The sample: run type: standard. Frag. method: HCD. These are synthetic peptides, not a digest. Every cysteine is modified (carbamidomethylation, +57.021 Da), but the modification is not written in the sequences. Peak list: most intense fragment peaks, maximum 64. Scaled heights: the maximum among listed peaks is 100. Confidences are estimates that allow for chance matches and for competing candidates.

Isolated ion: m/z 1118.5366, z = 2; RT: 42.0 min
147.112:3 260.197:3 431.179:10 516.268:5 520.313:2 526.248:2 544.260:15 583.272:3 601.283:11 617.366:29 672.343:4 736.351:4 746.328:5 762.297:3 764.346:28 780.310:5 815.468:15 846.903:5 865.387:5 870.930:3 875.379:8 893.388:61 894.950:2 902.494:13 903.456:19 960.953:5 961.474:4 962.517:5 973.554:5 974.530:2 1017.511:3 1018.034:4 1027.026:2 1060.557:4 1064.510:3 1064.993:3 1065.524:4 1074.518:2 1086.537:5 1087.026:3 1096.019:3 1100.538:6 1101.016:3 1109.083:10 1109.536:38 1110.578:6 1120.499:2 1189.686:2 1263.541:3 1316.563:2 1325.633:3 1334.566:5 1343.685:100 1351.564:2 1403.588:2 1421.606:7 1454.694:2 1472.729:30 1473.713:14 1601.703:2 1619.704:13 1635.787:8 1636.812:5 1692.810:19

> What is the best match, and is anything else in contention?
- SDLDLGYEPEGSASPTPPYLK (0.99)

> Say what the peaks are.
147.112,y1
260.197,y2
431.179,b4
516.268,a5
520.313,y4
526.248,b5-H2O
544.260,b5
583.272,b6-H2O
601.283,b6
617.366,y5
672.343,y13^2+
736.351,a7
746.328,b7-H2O
764.346,b7
815.468,y7
846.903,y16^2+
865.387,a8
875.379,b8-H2O
893.388,b8
894.950,y17-NH3^2+
902.494,y8
903.456,y17^2+
960.953,y18^2+
1017.511,y19^2+
1060.557,y10
1109.536,precursor-H2O^2+
1263.541,b12
1316.563,b13-H2O
1334.566,b13
1343.685,y13
1403.588,b14-H2O
1421.606,b14
1472.729,y14
1601.703,b16-H2O
1619.704,b16
1635.787,y15
1692.810,y16

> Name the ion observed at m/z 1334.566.
m/z 1334.566 is assigned as b13, that is, the first 13 residues (SDLDLGYEPEGSA), charge 1+.

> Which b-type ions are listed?
b4, b5, b6, b7, b8, b12, b13, b14 and b16.

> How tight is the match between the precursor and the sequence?
Theoretical m/z 1118.5364; mass error +0.2 ppm.

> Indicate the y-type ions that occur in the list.
y1, y2, y4, y5, y7, y8, y10, y13, y14, y15, y16, y17, y18 and y19.